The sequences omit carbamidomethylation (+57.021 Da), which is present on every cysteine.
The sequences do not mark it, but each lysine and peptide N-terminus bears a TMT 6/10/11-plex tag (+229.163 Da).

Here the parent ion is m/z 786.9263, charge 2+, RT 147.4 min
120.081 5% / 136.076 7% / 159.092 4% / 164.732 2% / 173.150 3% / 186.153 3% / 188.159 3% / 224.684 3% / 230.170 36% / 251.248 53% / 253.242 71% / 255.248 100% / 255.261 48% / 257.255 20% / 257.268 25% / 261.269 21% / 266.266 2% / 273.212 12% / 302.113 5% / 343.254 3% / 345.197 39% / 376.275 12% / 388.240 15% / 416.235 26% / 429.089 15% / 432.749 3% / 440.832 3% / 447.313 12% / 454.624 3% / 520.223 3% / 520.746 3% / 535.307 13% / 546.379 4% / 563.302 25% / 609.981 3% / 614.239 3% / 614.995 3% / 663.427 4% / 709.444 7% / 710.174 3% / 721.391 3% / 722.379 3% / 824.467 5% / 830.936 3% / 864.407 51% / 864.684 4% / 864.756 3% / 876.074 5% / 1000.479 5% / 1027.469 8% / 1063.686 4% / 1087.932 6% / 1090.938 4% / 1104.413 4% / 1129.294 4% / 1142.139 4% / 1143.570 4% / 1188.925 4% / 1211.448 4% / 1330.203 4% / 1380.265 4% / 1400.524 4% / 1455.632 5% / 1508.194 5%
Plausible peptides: {"DAFWDYVAK": "high, 99%"}
Calculated monoisotopic mass: 1571.8390 Da; Error: -0.6 ppm; Bonds covered: 8 of 8; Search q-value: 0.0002; Source protein: Apolipoprotein A-IV (A0A3Q2CTA7); Residues: 32-40; Observed mass: 1571.838 Da
Fragment ions:
120.081 → Imm-F
136.076 → Imm-Y
159.092 → Imm-W
230.170 → intact tag
345.197 → b1
376.275 → y1
388.240 → a2
416.235 → b2
447.313 → y2
535.307 → a3
546.379 → y3
563.302 → b3
709.444 → y4
824.467 → y5
864.407 → b5
1027.469 → b6

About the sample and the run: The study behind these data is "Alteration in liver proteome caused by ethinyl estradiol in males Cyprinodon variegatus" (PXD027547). Derived from Cyprinodon variegatus. Conditions of this sample: run type: fraction series; material: liver; sex: male; TMT mix: 5 ethinyl estradiol 100 ng/L pools and 5 solvent control (DMSO) pools; time: 7 days exposure. The protein sample was treated with trypsin for digestion. Instrument of acquisition: LTQ Orbitrap Elite.